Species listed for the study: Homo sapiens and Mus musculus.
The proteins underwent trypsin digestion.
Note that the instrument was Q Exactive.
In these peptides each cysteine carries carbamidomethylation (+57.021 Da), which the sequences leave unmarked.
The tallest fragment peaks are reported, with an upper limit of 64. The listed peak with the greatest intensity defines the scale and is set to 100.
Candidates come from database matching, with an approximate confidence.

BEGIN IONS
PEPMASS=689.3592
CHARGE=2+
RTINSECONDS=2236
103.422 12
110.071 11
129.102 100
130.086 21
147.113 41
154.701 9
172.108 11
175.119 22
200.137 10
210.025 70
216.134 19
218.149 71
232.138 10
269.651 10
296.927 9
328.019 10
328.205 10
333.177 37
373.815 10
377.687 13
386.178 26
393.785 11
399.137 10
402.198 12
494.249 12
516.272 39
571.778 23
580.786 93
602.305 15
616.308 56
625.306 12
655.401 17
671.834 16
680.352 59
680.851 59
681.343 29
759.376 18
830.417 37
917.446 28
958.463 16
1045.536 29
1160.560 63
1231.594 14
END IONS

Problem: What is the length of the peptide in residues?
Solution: Number of residues: 12.

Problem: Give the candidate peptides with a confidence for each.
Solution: NRDYPLASKDAK (near certain)

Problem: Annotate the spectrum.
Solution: 129.102 is y1-H2O | 130.086 is y1-NH3 | 147.113 is y1 | 200.137 is y2-H2O | 216.134 is int. SK | 218.149 is y2 | 333.177 is y3 | 386.178 is b3 | 402.198 is int. ASKD | 571.778 is b10-H2O++ | 580.786 is b10++ | 602.305 is y6-NH3 | 616.308 is b11++ | 680.352 is prec-H2O++ | 680.851 is prec-NH3++ | 759.376 is b6 | 830.417 is b7 | 917.446 is b8 | 1045.536 is b9 | 1160.560 is b10 | 1231.594 is b11

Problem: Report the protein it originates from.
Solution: Inosine-5'-monophosphate dehydrogenase 2 (IMPDH2, P12268, Homo sapiens), residues 230 to 241; it is shared, with other genes numbering 1.

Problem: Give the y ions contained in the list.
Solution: y1, y2 and y3.

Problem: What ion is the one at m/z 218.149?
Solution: What appears at m/z 218.149 is y2, namely the last 2 residues (AK), charge 1+.